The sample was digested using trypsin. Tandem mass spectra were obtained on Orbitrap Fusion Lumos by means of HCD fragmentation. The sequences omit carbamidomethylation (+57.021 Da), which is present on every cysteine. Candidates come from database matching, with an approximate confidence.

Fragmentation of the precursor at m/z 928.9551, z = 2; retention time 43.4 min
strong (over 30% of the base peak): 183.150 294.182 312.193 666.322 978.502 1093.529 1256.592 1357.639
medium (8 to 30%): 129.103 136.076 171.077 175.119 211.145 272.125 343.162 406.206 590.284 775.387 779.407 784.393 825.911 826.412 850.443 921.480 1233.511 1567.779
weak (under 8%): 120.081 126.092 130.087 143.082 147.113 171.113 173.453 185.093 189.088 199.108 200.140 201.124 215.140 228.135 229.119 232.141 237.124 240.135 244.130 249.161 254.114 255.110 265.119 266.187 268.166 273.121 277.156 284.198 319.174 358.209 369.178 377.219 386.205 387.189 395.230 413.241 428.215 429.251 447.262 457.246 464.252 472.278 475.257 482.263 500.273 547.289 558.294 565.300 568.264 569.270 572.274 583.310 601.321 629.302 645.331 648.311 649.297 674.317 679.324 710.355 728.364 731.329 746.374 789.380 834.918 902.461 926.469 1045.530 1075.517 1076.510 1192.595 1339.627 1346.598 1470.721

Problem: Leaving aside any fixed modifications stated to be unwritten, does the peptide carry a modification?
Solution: Modified: yes (deamidation on N8).

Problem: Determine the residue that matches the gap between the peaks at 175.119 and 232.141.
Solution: Gap: 57.022 | Match: glycine (G) | Residue mass: 57.021

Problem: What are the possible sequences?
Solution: TSTPITYN[Deamidated]GAALPYSSGR, 99%

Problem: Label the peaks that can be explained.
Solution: [(136.076, "imm(Y)"), (143.082, "int. AA"), (171.077, "b2-H2O"), (171.113, "int. TP-CO"), (175.119, "y1"), (183.150, "int. PI-CO"), (189.088, "b2"), (199.108, "int. TP"), (211.145, "int. PI"), (215.140, "int. IT"), (232.141, "y2"), (237.124, "int. TY-CO"), (265.119, "int. TY"), (272.125, "b3-H2O"), (294.182, "int. TPI-H2O"), (312.193, "int. TPI"), (319.174, "y3"), (369.178, "b4-H2O"), (387.189, "b4"), (406.206, "y4"), (413.241, "int. TPIT"), (472.278, "a5"), (475.257, "int. PITY"), (482.263, "b5-H2O"), (500.273, "b5"), (569.270, "y5"), (583.310, "b6-H2O"), (590.284, "int. PITYN[Deamidated]"), (601.321, "b6"), (648.311, "y6-H2O"), (649.297, "y6-NH3"), (666.322, "y6"), (679.324, "y13++"), (746.374, "b7-H2O"), (775.387, "y15-H2O++"), (779.407, "y7"), (784.393, "y15++"), (825.911, "y16-H2O++"), (826.412, "y16-H2O++ M+1"), (834.918, "y16++"), (850.443, "y8"), (921.480, "y9"), (978.502, "y10"), (1075.517, "y11-H2O"), (1076.510, "y11-NH3"), (1093.529, "y11"), (1256.592, "y12"), (1339.627, "y13-H2O"), (1357.639, "y13"), (1470.721, "y14"), (1567.779, "y15")]

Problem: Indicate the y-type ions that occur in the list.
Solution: y1, y2, y3, y4, y5, y6, y7, y8, y9, y10, y11, y12, y13, y14, y15 and y16.

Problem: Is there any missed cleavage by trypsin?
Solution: No site was missed.

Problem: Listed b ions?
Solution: b2, b4, b5 and b6.